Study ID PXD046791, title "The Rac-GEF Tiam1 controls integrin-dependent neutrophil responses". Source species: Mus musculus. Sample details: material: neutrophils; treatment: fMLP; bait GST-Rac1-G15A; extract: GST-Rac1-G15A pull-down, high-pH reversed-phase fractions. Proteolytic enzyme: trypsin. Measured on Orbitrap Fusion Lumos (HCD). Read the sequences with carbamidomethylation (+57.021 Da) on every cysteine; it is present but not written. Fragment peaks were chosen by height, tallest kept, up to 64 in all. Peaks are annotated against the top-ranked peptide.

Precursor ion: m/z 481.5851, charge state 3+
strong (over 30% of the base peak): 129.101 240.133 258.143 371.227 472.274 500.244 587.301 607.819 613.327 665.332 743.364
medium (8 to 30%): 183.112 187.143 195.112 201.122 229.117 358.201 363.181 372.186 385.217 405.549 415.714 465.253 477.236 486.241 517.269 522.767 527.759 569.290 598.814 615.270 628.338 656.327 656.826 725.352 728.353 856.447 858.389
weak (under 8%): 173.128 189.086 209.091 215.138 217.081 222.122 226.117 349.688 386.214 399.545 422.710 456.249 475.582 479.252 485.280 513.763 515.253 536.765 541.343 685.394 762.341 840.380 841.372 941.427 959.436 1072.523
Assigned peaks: 258.14 is y2 +E[Dehydrated]K; 371.23 is y3 +I; 472.27 is y4 +T; 587.30 is y5 +D; 358.20 is y6++ +K; 415.71 is y7++ +D; 607.82 is y10++ +LRD; 405.55 is y10+++; 665.33 is y11++ +D; 229.12 is b2 +LD; 613.33 is b5 +LRD; 728.35 is b6 +D; 856.45 is b7 +K; 486.24 is b8++ +D; 1072.52 is b9 +T; 536.77 is b9++; 129.10 is y1-H2O; 240.13 is y2-H2O; 569.29 is y5-H2O; 349.69 is y6-NH3++; 598.81 is y10-H2O++; 656.33 is y11-H2O++; 477.24 is b8-H2O++; 527.76 is b9-H2O++; 201.12 is a2; 475.58 is prec-H2O+++; 187.14 is int TI-CO; 189.09 is int DT-CO; 215.14 is int TI; 217.08 is int DT; 385.22 is int DLR; 500.24 is int DLRD; 515.25 is int RDDK; 656.83 is y11-H2O++ iso1
Putative peptide: LDLRDDKDTIE[Dehydrated]K, probability 90%
Modifications: dehydration on E11
Formula: C61H103N17O23
Precursor mass error: -5.4 ppm
Cleavages seen: 8 of 11
Precursor neutral mass: 1441.733 Da